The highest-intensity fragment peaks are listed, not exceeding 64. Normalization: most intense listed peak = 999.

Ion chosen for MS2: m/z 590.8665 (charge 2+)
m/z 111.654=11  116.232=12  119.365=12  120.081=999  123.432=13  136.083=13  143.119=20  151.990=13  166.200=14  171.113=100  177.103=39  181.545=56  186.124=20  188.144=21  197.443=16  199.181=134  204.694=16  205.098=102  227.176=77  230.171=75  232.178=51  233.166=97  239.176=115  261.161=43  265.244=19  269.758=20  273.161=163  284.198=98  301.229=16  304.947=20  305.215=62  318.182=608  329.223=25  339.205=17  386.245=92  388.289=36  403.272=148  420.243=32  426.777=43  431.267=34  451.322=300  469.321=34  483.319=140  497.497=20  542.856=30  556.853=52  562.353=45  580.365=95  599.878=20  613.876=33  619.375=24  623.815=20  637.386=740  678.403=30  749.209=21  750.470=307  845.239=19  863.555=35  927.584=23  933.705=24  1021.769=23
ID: LGFLLGEK(+304.21)
Probability correct: 0.99
Lower-ranked matches: nothing close
Calculated monoisotopic mass: 1179.7188 Da | Mass error: -0.3 ppm | Cleavages seen: 6 of 7 | Order not shown by the fragments: L1-G2
Marked peaks: {"120.08": "imm F", "143.12": "a2", "171.11": "b2", "177.10": "int(GF-CO)", "199.18": "int(LL-CO)", "205.10": "int(GF)", "227.18": "int(LL)", "233.17": "int(FL-CO)", "261.16": "int(FL)", "284.20": "int(LLG)", "305.22": "whole tag", "318.18": "b3", "403.27": "a4", "431.27": "b4", "451.32": "y1", "562.35": "y2-H2O", "580.37": "y2", "619.38": "y3-H2O", "637.39": "y3", "750.47": "y4", "863.56": "y5"}

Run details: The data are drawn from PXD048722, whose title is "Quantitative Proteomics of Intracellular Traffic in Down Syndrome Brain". Sample: Mus musculus. The sample: strain: Ts65Dn x B6C3F1 offspring; material: cerebral cortex synaptic fraction; extract: Triton-insoluble synaptic fraction. enzyme=trypsin. Mass spectrometer used: Orbitrap Fusion.